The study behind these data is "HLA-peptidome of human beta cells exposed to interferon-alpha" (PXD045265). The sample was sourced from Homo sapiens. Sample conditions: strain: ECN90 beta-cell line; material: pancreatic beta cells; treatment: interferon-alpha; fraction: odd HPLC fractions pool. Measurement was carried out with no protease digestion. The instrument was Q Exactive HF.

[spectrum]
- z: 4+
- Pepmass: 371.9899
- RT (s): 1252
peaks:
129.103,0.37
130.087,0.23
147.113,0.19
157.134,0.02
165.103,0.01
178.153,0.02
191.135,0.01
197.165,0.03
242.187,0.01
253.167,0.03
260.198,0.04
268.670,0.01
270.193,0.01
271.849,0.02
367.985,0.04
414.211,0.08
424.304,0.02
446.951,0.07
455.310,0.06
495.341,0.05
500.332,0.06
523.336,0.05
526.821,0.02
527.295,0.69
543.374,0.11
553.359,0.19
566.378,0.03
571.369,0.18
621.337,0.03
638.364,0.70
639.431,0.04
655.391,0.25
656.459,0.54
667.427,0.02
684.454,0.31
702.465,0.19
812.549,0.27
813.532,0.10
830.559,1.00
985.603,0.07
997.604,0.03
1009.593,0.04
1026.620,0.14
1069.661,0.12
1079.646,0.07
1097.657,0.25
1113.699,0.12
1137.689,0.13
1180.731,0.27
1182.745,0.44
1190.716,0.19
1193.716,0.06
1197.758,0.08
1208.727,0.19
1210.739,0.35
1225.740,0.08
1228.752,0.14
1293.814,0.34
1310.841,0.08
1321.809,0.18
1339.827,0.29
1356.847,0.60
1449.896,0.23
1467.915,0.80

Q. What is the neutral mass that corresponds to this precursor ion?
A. In daltons, 1483.930, from (m/z − 1.00728) × 4.

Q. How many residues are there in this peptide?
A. The peptide is 13 residues long.

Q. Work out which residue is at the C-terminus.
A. Lysine (K)

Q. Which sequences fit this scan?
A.
1) KIRAADKRSKALK [99%]

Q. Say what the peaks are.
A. 147.113: y1, 260.198: y2, 702.465: y6, 830.559: y7, 1356.847: y12, 242.187: b2, 655.391: b6, 1026.620: b9, 446.951: b12^3+, 129.103: y1-18, 130.087: y1-17, 684.454: y6-18, 812.549: y7-18, 813.532: y7-17, 1339.827: y12-17, 191.135: b3-17^2+, 523.336: b5-17, 638.364: b6-17, 1009.593: b9-17, 1137.689: b10-17, 1208.727: b11-17, 1321.809: b12-17, 270.193: IR internal, 414.211: RAAD internal, 500.332: KRSK internal